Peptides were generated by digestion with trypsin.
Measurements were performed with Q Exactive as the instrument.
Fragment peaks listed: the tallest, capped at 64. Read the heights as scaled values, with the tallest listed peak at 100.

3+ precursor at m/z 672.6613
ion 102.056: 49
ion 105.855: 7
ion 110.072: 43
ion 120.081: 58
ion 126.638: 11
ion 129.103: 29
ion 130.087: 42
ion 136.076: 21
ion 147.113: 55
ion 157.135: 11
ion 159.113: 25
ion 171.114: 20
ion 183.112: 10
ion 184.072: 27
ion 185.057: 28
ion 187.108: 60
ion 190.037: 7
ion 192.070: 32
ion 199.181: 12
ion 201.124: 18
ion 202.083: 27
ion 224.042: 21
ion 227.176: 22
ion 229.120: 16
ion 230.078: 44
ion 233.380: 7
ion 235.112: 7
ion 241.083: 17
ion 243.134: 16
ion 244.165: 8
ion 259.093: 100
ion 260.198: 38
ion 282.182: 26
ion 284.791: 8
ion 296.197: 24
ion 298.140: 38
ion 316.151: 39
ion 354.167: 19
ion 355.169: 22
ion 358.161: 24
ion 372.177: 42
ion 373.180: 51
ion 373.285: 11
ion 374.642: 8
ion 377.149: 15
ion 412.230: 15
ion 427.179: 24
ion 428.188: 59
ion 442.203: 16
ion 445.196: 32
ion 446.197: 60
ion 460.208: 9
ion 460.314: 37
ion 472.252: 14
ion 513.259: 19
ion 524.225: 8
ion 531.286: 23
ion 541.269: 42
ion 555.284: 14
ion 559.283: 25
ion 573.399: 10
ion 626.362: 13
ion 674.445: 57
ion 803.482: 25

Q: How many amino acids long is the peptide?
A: The peptide has 17 residues.

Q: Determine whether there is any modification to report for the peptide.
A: No, none.

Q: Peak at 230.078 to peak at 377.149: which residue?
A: The residue mass of phenylalanine (F) is 147.068, which matches the gap of 147.071.

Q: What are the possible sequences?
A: NDFLHNDNNEETISLIK 99%

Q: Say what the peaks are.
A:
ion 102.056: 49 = imm E
ion 105.855: 7 = ?
ion 110.072: 43 = imm H
ion 120.081: 58 = imm F
ion 126.638: 11 = ?
ion 129.103: 29 = y1-H2O
ion 130.087: 42 = y1-NH3
ion 136.076: 21 = ?
ion 147.113: 55 = y1
ion 157.135: 11 = ?
ion 159.113: 25 = ?
ion 171.114: 20 = ?
ion 183.112: 10 = ?
ion 184.072: 27 = ?
ion 185.057: 28 = ?
ion 187.108: 60 = ?
ion 190.037: 7 = ?
ion 192.070: 32 = ?
ion 199.181: 12 = ?
ion 201.124: 18 = ?
ion 202.083: 27 = a2
ion 224.042: 21 = ?
ion 227.176: 22 = ?
ion 229.120: 16 = ?
ion 230.078: 44 = b2
ion 233.380: 7 = ?
ion 235.112: 7 = ?
ion 241.083: 17 = ?
ion 243.134: 16 = ?
ion 244.165: 8 = ?
ion 259.093: 100 = ?
ion 260.198: 38 = y2
ion 282.182: 26 = ?
ion 284.791: 8 = ?
ion 296.197: 24 = ?
ion 298.140: 38 = ?
ion 316.151: 39 = ?
ion 354.167: 19 = ?
ion 355.169: 22 = ?
ion 358.161: 24 = ?
ion 372.177: 42 = ?
ion 373.180: 51 = ?
ion 373.285: 11 = y3
ion 374.642: 8 = ?
ion 377.149: 15 = b3
ion 412.230: 15 = ?
ion 427.179: 24 = ?
ion 428.188: 59 = ?
ion 442.203: 16 = ?
ion 445.196: 32 = ?
ion 446.197: 60 = ?
ion 460.208: 9 = ?
ion 460.314: 37 = y4
ion 472.252: 14 = ?
ion 513.259: 19 = ?
ion 524.225: 8 = ?
ion 531.286: 23 = ?
ion 541.269: 42 = ?
ion 555.284: 14 = ?
ion 559.283: 25 = ?
ion 573.399: 10 = y5
ion 626.362: 13 = ?
ion 674.445: 57 = y6
ion 803.482: 25 = y7

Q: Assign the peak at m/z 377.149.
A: For m/z 377.149, the assignment is b3: the first 3 residues (NDF), charge 1+.

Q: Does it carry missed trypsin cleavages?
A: None.